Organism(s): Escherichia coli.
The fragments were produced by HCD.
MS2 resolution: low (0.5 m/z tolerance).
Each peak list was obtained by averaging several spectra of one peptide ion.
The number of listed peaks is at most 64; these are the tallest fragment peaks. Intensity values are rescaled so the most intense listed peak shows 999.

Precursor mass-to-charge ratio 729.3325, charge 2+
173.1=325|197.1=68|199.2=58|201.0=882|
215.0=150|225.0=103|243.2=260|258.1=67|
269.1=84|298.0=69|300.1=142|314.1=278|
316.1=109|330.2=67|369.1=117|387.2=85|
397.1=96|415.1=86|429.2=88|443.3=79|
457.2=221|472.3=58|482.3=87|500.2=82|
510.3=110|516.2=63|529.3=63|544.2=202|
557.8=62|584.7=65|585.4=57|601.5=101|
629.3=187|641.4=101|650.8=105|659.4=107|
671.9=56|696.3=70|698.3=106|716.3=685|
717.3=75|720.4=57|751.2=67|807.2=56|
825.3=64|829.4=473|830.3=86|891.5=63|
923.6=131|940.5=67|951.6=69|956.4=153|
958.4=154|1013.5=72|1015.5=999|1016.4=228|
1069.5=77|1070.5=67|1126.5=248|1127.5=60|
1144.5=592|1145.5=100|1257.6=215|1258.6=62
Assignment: AEIEGEIGDSHMGL (very strong)
PTMs: none
Theoretical neutral mass: 1456.6504 Da
Explained intensity: 68%
Species: Escherichia coli
Order taken from the database: A1-E2, H11-L14
Fragment annotation: 457.2 (y4), 544.2 (y5), 659.4 (y6), 716.3 (y7), 829.4 (y8), 958.4 (y9), 1015.5 (y10), 1144.5 (y11), 1257.6 (y12), 201.0 (b2), 314.1 (b3), 443.3 (b4), 500.2 (b5), 629.3 (b6), 698.3 (y7-H2O), 940.5 (y9-H2O), 1126.5 (y11-H2O), 482.3 (b5-H2O), 173.1 (a2), 472.3 (a5), 415.1 (y8++ or a4), 720.4 (parent-H2O++), 717.3 (y7 isotope), 830.3 (y8 isotope), 1016.4 (y10 isotope), 1127.5 (y11-H2O isotope), 1145.5 (y11 isotope), 1258.6 (y12 isotope)